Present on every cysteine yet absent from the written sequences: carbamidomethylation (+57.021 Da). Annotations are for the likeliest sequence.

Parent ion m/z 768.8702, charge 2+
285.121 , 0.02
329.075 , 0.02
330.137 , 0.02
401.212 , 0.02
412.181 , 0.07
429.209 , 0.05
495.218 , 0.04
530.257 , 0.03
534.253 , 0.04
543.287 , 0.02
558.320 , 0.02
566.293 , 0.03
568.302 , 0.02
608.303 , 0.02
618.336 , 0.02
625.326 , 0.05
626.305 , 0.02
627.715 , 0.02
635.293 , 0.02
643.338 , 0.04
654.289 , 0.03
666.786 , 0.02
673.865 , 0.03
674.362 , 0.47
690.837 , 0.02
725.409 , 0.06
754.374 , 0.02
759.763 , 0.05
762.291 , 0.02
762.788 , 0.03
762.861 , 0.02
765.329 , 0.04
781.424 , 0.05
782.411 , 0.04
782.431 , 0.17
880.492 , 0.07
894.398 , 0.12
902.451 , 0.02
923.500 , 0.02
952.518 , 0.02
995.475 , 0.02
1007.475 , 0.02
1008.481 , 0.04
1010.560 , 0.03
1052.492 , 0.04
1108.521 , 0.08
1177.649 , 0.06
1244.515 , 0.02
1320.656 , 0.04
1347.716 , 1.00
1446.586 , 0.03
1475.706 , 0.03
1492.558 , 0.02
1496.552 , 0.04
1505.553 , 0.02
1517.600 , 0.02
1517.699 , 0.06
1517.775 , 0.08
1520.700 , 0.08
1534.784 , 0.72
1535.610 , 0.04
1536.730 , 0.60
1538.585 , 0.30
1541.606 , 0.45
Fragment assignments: y5 at 534.25 | y6 +T at 635.29 | y8 +QM at 894.40 | y9 +I at 1007.48 | y10 +T at 1108.52 | b4 at 330.14 | b5 +V at 429.21 | b6 +T at 530.26 | b7 +I at 643.34 | b9 +QM at 902.45 | y4-18 at 401.21 | b5-17 at 412.18 | b7-18 at 625.33 | b7-17 at 626.31 | b8-17 at 754.37 | prec at 1536.73
Candidate peptides:
  GTGNVTIQMTDASNK (confidence 80%)
  anything else (confidence 20%)

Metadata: The specimen is from Akkermansia muciniphila ATCC BAA-835. The sample: strain: ATCC BAA-835; treatment: monoculture; medium: BHI base medium; material: cell pellet; time: 24 h. For digestion, trypsin was used. The spectra were recorded on timsTOF Pro.